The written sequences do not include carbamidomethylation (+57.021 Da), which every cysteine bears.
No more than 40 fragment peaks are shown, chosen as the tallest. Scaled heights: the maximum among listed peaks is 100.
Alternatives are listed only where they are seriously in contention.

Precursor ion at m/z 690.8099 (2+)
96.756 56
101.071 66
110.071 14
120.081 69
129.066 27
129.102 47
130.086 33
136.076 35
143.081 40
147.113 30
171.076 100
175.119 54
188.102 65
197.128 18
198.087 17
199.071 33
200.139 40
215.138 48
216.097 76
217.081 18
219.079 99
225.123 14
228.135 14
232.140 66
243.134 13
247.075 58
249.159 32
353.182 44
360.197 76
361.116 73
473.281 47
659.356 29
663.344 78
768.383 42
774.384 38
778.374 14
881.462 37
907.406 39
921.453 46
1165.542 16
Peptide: DMNLEDPANFSK - high
Protein match: Calcium-transporting ATPase (TRIADDRAFT_28963, B3S4L8) | Protein positions: 580-591 | Stretches of unproven order: D1-M2, P7-S11
Fragment matches:
96.756 56 unassigned
101.071 66 unassigned
110.071 14 unassigned
120.081 69 Imm-F
129.066 27 unassigned
129.102 47 y1-H2O
130.086 33 y1-NH3
136.076 35 unassigned
143.081 40 unassigned
147.113 30 y1
171.076 100 unassigned
175.119 54 unassigned
188.102 65 unassigned
197.128 18 unassigned
198.087 17 unassigned
199.071 33 unassigned
200.139 40 unassigned
215.138 48 unassigned
216.097 76 unassigned
217.081 18 unassigned
219.079 99 a2
225.123 14 unassigned
228.135 14 unassigned
232.140 66 unassigned
243.134 13 unassigned
247.075 58 b2
249.159 32 unassigned
353.182 44 unassigned
360.197 76 unassigned
361.116 73 b3
473.281 47 unassigned
659.356 29 unassigned
663.344 78 y6
768.383 42 unassigned
774.384 38 unassigned
778.374 14 y7
881.462 37 unassigned
907.406 39 y8
921.453 46 unassigned
1165.542 16 unassigned
Probable co-eluting peptide: NTDQFDWIQGR, 2+, precursor 690.32. Ions: y1 175.12, b2 216.10, y2 232.14, y3 360.20, y4 473.28, y6 774.38, y7 921.45

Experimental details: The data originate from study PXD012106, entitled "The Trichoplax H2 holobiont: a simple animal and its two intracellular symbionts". The sample analysed here came from Trichoplax sp. H2. Conditions of this sample: material: whole animals. Enzyme: trypsin. For these measurements the instrument was Q Exactive and fragmentation was done by HCD.